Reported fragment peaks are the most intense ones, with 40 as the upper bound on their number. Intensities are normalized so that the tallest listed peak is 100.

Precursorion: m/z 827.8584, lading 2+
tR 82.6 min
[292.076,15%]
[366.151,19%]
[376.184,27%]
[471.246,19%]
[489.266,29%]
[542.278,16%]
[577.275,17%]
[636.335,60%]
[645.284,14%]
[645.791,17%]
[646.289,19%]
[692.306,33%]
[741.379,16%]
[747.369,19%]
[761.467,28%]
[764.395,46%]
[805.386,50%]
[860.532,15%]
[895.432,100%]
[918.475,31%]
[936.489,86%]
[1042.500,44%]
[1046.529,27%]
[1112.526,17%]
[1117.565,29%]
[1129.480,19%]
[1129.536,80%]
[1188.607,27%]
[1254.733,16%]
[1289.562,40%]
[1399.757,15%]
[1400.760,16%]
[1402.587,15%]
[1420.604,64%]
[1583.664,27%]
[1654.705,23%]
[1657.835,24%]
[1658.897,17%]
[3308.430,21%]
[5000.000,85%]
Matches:
  AYMC[Carbamidomethyl]SFMQFIDGGK: 99%
Modifications: carbamidomethylation on C4; Monoisotopic mass: 1653.6990 Da; Bonds covered: 10 of 13; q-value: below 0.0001; Residues whose order the peaks leave open: D11-K14
Fragment ions: [(895.432, "y8"), (1129.536, "y10"), (1420.604, "y12"), (636.335, "y6"), (764.395, "y7"), (1042.500, "y9"), (1289.562, "y11"), (489.266, "y5"), (1583.664, "y13"), (376.184, "y4"), (1654.705, "p"), (366.151, "b3"), (646.289, "y11^2 iso2"), (747.369, "y7-NH3"), (645.791, "y11^2 iso1"), (292.076, "MC[Carbamidomethyl] internal"), (1402.587, "y12-H2O"), (645.284, "y11^2")]

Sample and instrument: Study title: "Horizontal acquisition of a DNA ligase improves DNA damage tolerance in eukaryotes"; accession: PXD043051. Sample species: Adineta vaga. Sample details: material: whole animal soluble protein extract. Enzymatic digestion was performed using trypsin. What were the spectra measured on? timsTOF Pro.